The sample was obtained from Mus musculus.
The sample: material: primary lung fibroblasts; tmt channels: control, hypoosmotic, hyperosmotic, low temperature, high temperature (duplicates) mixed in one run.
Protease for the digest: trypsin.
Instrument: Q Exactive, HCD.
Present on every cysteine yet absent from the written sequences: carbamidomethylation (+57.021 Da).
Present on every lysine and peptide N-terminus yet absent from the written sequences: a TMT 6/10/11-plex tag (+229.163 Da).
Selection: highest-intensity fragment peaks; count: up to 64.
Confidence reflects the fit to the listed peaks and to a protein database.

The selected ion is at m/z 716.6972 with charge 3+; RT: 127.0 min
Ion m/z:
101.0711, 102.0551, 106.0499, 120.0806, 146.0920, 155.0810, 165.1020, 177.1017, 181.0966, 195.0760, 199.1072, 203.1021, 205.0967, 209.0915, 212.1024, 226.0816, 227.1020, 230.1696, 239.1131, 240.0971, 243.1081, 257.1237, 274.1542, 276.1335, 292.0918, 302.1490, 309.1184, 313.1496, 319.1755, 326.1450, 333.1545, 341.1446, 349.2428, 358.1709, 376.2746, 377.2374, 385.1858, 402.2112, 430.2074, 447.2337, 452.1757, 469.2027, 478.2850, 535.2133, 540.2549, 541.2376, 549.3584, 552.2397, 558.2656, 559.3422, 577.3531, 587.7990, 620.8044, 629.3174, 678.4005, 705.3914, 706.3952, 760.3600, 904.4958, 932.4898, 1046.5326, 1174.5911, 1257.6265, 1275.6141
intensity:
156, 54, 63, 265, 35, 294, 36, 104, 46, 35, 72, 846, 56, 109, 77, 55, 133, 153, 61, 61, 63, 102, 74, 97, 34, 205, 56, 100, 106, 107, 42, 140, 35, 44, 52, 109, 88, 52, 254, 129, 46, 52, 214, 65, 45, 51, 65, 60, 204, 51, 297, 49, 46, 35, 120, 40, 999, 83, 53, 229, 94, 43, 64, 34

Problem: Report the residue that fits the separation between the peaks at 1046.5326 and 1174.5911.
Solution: The gap amounts to 128.0585; the matching residue is glutamine (Q) at residue mass 128.0586.

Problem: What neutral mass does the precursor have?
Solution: 2147.070 Da, obtained as 3 × (m/z − 1.00728).

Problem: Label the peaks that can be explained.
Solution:
y1: 106.0499
y2: 203.1021
y7: 760.3600
b1: 377.2374
b2: 478.2850
b3: 577.3531
b4: 706.3952
b6: 932.4898
b7: 1046.5326
b8: 1174.5911
y3-H2O: 313.1496
b3-H2O: 559.3422
b9-H2O: 1257.6265
a1: 349.2428
a3: 549.3584
a4: 678.4005
a6: 904.4958
internal PG: 155.0810
internal GF-CO: 177.1017
internal EP-CO: 199.1072
internal GF: 205.0967
internal EP-H2O: 209.0915
internal EP: 227.1020
internal NQ: 243.1081
internal QQ: 257.1237
internal FQ: 276.1335
internal PGF: 302.1490
internal GFQ: 333.1545
internal PEN: 341.1446
internal PGFQ: 430.2074
internal PENQ: 469.2027
internal PGFQQ: 558.2656
immonium Q: 101.0711
immonium E: 102.0551
immonium F: 120.0806
cleaved tag: 230.1696

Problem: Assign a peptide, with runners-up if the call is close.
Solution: FTVEPENQTIPGFQQPS (prob. 0.99)

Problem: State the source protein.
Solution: Steroid receptor RNA activator 1 (Sra1, Q80VJ2), residues 204 to 220.

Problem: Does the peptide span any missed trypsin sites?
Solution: Zero missed sites.

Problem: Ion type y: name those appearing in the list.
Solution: y1, y2 and y7.

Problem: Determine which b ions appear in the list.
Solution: b1, b2, b3, b4, b6, b7 and b8.